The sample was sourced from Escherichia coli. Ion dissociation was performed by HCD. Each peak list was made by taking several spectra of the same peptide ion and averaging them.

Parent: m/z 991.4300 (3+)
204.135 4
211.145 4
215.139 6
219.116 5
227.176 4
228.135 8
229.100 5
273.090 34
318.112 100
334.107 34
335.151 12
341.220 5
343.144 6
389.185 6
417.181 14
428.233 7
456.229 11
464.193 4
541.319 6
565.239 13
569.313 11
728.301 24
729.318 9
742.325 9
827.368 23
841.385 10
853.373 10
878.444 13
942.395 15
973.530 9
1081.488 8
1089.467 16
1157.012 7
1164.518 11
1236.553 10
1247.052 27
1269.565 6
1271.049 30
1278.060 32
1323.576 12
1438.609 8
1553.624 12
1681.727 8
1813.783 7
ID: DAMVPMGGLLC[Carbamidomethyl]M[Oxidation]KDNSFFDVYTEC[Carbamidomethyl]R
Estimated probability: 90%
Competing matches: DAMVPM[Oxidation]GGLLC[Carbamidomethyl]MKDNSFFDVYTEC[Carbamidomethyl]R (10%)
Formula: C126H194N32O41S5
Calculated monoisotopic mass: 2971.2683 Da
Matched intensity: 51%
Bonds covered: 12 of 24
Stretches of unproven order: D1-M3, P5-M6, G7-N15, C24-R25
Interpreted peaks for the first candidate: 335.151 (y2) | 464.193 (y3) | 565.239 (y4) | 728.301 (y5) | 827.368 (y6) | 942.395 (y7) | 1089.467 (y8) | 1236.553 (y9) | 1323.576 (y10) | 1164.518 (y19++) | 318.112 (b3) | 417.181 (b4) | 1269.565 (y21-H2O++) | 389.185 (a4) | 227.176 (LL internal) | 228.135 (GGL internal) | 229.100 (PM internal) | 341.220 (GGLL internal) | 343.144 (PMGG internal) | 456.229 (PMGGL internal) | 569.313 (PMGGLL internal)